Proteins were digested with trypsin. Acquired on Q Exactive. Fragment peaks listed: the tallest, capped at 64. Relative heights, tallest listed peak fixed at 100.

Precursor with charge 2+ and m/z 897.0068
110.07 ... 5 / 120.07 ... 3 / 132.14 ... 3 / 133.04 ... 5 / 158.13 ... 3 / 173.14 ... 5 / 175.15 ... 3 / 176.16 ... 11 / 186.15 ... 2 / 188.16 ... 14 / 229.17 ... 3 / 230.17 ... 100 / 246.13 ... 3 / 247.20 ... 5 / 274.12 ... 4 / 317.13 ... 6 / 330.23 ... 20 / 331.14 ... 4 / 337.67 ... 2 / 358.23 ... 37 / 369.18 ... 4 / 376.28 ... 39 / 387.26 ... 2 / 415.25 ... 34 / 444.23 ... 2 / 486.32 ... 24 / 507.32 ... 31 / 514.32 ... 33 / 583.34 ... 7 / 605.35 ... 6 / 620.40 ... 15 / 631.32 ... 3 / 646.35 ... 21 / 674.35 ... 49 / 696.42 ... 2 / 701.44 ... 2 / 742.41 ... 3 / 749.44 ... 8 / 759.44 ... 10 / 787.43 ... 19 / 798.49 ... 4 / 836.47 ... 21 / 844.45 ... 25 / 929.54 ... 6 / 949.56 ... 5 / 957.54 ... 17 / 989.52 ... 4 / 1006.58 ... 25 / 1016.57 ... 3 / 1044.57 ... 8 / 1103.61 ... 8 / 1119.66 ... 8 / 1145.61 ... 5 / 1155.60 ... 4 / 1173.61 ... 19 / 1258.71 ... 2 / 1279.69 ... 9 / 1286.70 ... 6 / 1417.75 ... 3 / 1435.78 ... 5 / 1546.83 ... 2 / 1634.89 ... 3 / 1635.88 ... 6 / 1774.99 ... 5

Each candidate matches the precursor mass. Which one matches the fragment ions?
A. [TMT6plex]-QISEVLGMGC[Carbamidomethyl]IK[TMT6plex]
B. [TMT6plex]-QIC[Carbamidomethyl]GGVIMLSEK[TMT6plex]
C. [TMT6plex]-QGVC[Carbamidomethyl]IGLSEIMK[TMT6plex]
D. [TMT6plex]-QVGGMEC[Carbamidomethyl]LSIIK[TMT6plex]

Choice C ([TMT6plex]-QGVC[Carbamidomethyl]IGLSEIMK[TMT6plex]). Compare the matched b and y ions: 4 for A, 8 for B, 20 for C and 6 for D.

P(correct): 0.99
What each peak is:
  230.17 cleaved tag
  246.13 int C[Carbamidomethyl]I-CO
  274.12 int C[Carbamidomethyl]I
  317.13 int GVC[Carbamidomethyl]
  330.23 a1
  331.14 int C[Carbamidomethyl]IG
  358.23 b1
  376.28 y1
  387.26 a2
  415.25 b2
  444.23 int C[Carbamidomethyl]IGL
  486.32 a3
  507.32 y2
  514.32 b3
  620.40 y3
  646.35 a4
  674.35 b4
  749.44 y4
  759.44 a5
  787.43 b5
  836.47 y5
  844.45 b6
  929.54 a7
  949.56 y6
  957.54 b7
  1006.58 y7
  1016.57 a8
  1044.57 b8
  1119.66 y8
  1145.61 a9
  1155.60 b9-H2O
  1173.61 b9
  1279.69 y9
  1286.70 b10
  1435.78 y11